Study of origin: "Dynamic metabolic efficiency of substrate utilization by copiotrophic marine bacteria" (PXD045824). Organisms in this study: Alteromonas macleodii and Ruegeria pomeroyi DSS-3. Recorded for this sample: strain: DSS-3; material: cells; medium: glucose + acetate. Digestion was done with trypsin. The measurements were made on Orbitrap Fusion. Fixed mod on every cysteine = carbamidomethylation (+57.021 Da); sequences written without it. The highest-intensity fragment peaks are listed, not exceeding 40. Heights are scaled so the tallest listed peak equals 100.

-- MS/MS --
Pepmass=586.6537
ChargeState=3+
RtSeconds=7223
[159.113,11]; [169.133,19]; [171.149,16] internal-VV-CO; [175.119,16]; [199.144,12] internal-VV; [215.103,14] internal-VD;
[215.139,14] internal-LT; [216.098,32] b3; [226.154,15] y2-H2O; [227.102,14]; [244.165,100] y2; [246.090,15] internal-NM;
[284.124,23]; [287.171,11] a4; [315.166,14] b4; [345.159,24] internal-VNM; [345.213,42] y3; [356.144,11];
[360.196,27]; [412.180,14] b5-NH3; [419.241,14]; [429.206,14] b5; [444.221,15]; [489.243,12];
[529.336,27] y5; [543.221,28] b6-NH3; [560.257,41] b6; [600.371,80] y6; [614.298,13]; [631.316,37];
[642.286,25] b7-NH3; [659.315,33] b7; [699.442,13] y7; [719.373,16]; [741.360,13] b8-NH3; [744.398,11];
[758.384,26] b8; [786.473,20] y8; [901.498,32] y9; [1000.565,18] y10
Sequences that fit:
- SGAVNMVVVDSVAALTPK: 99%
Modified residues: none | Calculated monoisotopic mass: 1756.9393 Da | Mass error: -0.0 ppm | Share of listed intensity explained: 74% | Backbone bonds with an ion: 13 of 17 | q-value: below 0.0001 | Neutral mass: 1756.939 Da
Likely co-fragmented peptide: AGTPVAEIEAALAAEGQR/3 at m/z 585.31, with y1 175.119, y3 360.196, y4 489.243, y6 631.316, y7 744.398